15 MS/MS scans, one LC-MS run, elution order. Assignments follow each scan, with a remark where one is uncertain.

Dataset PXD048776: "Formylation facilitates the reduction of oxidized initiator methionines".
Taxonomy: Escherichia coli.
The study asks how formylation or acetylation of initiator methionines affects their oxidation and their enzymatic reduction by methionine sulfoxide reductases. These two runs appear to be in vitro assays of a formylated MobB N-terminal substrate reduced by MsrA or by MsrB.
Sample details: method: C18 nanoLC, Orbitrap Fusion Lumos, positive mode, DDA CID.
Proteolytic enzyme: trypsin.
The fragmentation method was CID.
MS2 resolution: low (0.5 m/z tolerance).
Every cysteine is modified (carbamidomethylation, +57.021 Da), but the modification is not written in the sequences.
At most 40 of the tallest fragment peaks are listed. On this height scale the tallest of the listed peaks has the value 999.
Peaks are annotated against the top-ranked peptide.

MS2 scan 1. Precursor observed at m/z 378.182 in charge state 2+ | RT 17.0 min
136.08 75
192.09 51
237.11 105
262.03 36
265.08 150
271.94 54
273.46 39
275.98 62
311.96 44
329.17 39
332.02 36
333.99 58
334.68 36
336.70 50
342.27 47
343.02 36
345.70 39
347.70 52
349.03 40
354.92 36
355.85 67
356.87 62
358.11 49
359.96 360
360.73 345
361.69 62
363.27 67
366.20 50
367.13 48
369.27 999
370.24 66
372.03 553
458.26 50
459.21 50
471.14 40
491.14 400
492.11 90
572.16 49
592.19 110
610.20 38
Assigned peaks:
369.27 → prec-H2O^2
491.14 → y5
265.08 → b2
592.19 → y6
237.11 → a2
492.11 → y5 iso1
Possible peptides: {"YTDATGK": "favoured, 75%"}

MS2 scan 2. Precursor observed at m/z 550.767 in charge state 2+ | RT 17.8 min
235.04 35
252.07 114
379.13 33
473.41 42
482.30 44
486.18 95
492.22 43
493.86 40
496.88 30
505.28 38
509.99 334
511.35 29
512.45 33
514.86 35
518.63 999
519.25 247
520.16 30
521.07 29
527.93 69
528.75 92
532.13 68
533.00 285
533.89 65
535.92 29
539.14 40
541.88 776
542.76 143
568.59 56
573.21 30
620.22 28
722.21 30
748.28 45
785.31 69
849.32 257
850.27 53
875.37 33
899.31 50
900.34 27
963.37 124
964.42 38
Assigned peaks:
541.88 → prec-H2O^2
849.32 → y7
963.37 → y8
252.07 → b2
850.27 → y7 iso1
748.28 → y6
482.30 → y8^2
492.22 → y4
964.42 → y8 iso1
235.04 → b2-NH3
379.13 → y3
722.21 → b6
620.22 → y5
Possible peptides: {"HNTQQLGM[Oxidation]R": "secure, 99%"}
Formula: C43H73N17O15S
Explained intensity: 35%
Cleavages seen: 6 of 8

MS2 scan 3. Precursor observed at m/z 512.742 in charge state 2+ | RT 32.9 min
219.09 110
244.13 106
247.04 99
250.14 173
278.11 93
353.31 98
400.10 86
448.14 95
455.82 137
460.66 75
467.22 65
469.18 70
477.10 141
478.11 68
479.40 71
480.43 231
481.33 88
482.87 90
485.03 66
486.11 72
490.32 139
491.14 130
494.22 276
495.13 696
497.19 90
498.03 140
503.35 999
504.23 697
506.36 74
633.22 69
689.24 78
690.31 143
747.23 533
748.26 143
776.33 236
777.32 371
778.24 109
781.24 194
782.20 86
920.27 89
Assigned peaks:
503.35 → prec-H2O^2
747.23 → y6
781.24 → b6
250.14 → a2
748.26 → y6 iso1
455.82 → y7^2
244.13 → y2
278.11 → b2
782.20 → b6 iso1
633.22 → y5
Possible peptides: {"NYNEM[Oxidation]LPK": "secure, 99%"}
Formula: C44H69N11O15S
Explained intensity: 35%
Cleavages seen: 4 of 7

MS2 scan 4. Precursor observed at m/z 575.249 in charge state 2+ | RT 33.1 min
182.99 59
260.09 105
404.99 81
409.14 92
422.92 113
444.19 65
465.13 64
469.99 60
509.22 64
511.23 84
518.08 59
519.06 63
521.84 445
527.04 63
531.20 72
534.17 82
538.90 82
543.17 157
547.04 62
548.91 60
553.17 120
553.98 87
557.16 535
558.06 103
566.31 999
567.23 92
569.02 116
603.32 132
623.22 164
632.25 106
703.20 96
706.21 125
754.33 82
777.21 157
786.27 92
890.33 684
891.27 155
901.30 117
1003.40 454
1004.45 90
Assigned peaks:
566.31 → prec-H2O^2
623.22 → y5
901.30 → y7
786.27 → y6
409.14 → y3
509.22 → b4-H2O
527.04 → b4
Possible peptides: {"M[Oxidation]TDYTLSM[Oxidation]R": "secure, 99%"}
Formula: C46H76N12O18S2
Explained intensity: 25%
Cleavages seen: 4 of 8

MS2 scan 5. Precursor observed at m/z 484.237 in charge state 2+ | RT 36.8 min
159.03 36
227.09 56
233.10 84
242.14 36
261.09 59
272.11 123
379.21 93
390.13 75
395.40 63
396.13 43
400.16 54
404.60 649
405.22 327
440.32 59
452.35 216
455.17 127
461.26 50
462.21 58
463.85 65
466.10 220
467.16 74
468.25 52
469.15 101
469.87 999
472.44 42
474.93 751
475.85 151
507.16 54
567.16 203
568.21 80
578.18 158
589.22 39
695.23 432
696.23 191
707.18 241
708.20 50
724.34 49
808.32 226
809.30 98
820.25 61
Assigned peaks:
474.93 → prec-H2O^2
707.18 → y6
578.18 → y5
379.21 → y3
233.10 → a2
390.13 → b3
820.25 → y7
261.09 → b2
507.16 → y4
708.20 → y6 iso1
461.26 → b4
589.22 → b5
Possible peptides: {"M[Oxidation]LEAQGFR": "secure, 99%"}
Formula: C41H66N12O13S
Explained intensity: 26%
Cleavages seen: 5 of 7

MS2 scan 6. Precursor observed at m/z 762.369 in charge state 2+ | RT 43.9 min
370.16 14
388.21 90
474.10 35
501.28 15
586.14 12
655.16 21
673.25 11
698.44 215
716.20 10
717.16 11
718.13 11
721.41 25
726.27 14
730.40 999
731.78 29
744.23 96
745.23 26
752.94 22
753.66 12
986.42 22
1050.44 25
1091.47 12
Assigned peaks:
698.44 → b6-NH3
474.10 → b4
1050.44 → y9
721.41 → y6-NH3
Possible peptides: {"SRDDLQAVM[Oxidation]AM[Oxidation]VR": "uncertain, 60%"}

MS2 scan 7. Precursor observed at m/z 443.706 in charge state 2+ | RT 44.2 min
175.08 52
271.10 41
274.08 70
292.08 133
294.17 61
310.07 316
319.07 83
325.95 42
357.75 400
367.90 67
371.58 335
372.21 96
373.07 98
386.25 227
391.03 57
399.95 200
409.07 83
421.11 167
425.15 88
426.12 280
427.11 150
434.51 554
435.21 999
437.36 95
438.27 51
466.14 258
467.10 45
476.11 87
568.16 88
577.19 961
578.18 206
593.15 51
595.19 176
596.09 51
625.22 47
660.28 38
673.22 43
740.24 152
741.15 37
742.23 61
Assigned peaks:
434.51 → prec-H2O^2
371.58 → y6^2
466.14 → y4
595.19 → y5
421.11 → b4
292.08 → b3
568.16 → b5
319.07 → y3
274.08 → b3-H2O
742.23 → y6
175.08 → y1
596.09 → y5 iso1
467.10 → y4 iso1
Possible peptides: {"GSFEFSGR": "secure, 99%"}
Formula: C39H55N11O13
Explained intensity: 29%
Cleavages seen: 5 of 7

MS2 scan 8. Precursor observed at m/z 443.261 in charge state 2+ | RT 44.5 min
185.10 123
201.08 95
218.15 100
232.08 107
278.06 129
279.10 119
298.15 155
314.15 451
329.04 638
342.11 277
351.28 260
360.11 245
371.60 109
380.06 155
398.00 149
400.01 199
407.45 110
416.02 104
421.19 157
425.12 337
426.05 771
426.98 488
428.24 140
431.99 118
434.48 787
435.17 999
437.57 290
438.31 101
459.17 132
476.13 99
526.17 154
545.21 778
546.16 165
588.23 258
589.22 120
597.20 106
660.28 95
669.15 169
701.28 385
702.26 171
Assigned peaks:
435.17 → prec-NH3^2
434.48 → prec-H2O^2
701.28 → y6
342.11 → y3-H2O
351.28 → y6^2
588.23 → y5
360.11 → y3
702.26 → y6 iso1
298.15 → b3
526.17 → b5
459.17 → y4
185.10 → b2
589.22 → y5 iso1
597.20 → b6
Possible peptides: {"ALLEVANR": "secure, 99%"}
Formula: C38H68N12O12
Explained intensity: 40%
Cleavages seen: 5 of 7

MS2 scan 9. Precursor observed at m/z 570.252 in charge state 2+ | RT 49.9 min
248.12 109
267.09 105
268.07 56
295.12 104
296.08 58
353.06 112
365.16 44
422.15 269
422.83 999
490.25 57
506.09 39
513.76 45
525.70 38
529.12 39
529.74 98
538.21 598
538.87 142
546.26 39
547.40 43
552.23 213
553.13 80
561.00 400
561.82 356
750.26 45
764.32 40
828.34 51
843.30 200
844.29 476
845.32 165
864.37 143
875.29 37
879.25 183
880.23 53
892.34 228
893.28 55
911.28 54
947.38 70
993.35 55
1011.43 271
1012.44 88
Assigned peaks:
561.00 → prec-H2O^2
879.25 → y7
947.38 → b8-H2O
880.23 → y7 iso1
513.76 → y8^2
764.32 → y6
Possible peptides: {"LM[Oxidation]DWNMSAR": "uncertain, 50%", "LMDWNM[Oxidation]SAR": "outside chance, 35%"}
Same sequence; the site is what is uncertain.

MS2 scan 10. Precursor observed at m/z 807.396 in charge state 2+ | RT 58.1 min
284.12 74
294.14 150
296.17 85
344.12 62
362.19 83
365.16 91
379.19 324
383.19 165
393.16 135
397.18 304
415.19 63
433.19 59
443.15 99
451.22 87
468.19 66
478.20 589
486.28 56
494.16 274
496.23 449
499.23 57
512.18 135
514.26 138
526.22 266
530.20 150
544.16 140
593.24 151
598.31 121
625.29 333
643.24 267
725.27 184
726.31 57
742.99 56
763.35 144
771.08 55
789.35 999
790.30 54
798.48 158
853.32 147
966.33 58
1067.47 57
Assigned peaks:
725.27 → y6
383.19 → b4-NH3
798.48 → prec-H2O^2
530.20 → b5-NH3
853.32 → y7
284.12 → b3-NH3
966.33 → y8
726.31 → y6 iso1
1067.47 → y9
742.99 → y13^2
Possible peptides: {"ENGVM[Oxidation]TLQSYTQVK": "probable, 90%"}
Formula: C68H112N18O25S
Explained intensity: 16%
Cleavages seen: 5 of 13

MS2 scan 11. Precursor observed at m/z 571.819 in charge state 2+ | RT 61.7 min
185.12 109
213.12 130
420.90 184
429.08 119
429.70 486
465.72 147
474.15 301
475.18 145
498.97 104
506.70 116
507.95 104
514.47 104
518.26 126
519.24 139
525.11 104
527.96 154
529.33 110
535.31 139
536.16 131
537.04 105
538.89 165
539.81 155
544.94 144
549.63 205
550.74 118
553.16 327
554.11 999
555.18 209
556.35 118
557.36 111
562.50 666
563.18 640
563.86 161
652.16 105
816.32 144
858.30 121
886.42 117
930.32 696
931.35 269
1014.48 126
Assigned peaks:
930.32 → y7
562.50 → prec-H2O^2
553.16 → b5-NH3
474.15 → y3
931.35 → y7 iso1
465.72 → y7^2
816.32 → y6
213.12 → b2
185.12 → a2
652.16 → b6-NH3
Possible peptides: {"IVNNEVWLR": "probable, 90%"}
Formula: C52H83N15O14
Explained intensity: 33%
Cleavages seen: 3 of 8

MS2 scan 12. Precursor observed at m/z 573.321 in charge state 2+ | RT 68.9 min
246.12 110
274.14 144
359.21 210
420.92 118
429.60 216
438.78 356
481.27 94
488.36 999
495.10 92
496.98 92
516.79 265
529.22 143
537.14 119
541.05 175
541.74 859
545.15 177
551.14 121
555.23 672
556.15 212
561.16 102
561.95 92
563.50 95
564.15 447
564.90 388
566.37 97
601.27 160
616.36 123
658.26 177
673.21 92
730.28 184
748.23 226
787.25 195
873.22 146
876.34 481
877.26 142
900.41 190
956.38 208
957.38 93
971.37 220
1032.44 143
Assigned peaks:
488.36 → y8^2 or y4
876.34 → y7
564.15 → prec-H2O^2
438.78 → y7^2
748.23 → y6
971.37 → b9
359.21 → y3
787.25 → b7
900.41 → b8
730.28 → y6-H2O
658.26 → b6
545.15 → b5
601.27 → y5
877.26 → y7 iso1
246.12 → y2
Possible peptides: {"GLVQM[Oxidation]IELAR": "secure, 98%"}
Formula: C49H88N14O15S
Explained intensity: 47%
Cleavages seen: 7 of 9

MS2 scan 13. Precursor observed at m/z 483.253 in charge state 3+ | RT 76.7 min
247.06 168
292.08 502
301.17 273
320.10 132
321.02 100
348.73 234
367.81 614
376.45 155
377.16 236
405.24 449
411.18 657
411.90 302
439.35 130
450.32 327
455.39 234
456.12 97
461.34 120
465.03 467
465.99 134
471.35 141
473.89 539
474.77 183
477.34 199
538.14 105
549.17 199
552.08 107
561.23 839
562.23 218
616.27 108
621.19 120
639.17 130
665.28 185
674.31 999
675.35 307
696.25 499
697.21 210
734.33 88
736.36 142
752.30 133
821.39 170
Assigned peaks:
367.81 → b7-H2O^2
696.25 → y6
405.24 → y7^2
450.32 → b8^2
377.16 → b7^2
348.73 → y6^2
697.21 → y6 iso1
549.17 → y5
477.34 → prec-H2O^3
752.30 → b7
320.10 → b6^2
639.17 → b6
538.14 → b5
456.12 → y8^2
734.33 → b7-H2O
Possible peptides: {"HDATITLFDLSSK": "probable, 90%"}
Formula: C64H102N16O22
Explained intensity: 33%
Cleavages seen: 4 of 12

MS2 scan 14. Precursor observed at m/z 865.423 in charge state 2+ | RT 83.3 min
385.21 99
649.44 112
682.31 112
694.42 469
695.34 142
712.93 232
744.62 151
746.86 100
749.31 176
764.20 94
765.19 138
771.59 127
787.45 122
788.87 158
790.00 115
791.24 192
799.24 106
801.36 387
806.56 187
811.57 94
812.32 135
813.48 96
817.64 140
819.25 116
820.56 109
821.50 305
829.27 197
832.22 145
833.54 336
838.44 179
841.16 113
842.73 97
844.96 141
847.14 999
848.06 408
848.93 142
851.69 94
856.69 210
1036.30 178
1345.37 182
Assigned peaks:
694.42 → y6
1345.37 → b12
1036.30 → b9
695.34 → y6 iso1
765.19 → y7
385.21 → y3
Possible peptides: {"M[Oxidation]M[Oxidation]SPNADWAPVLPIR": "uncertain, 60%"}

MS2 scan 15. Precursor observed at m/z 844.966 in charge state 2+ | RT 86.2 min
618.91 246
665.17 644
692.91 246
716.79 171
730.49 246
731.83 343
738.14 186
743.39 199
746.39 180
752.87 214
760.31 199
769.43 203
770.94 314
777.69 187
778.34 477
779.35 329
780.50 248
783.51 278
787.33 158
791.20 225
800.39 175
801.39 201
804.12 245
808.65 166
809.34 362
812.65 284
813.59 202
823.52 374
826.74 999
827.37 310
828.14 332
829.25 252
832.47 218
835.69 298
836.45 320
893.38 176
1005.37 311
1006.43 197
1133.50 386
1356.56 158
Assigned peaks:
665.17 → y6
778.34 → y7
1133.50 → y10
731.83 → y13^2
1005.37 → y9
835.69 → prec-H2O^2
760.31 → y7-H2O
893.38 → b8-H2O
1356.56 → b12
Possible peptides: {"ILSLEQNLLNM[Oxidation]ASVK": "probable, 90%"}
Formula: C73H129N19O24S
Explained intensity: 27%
Cleavages seen: 6 of 14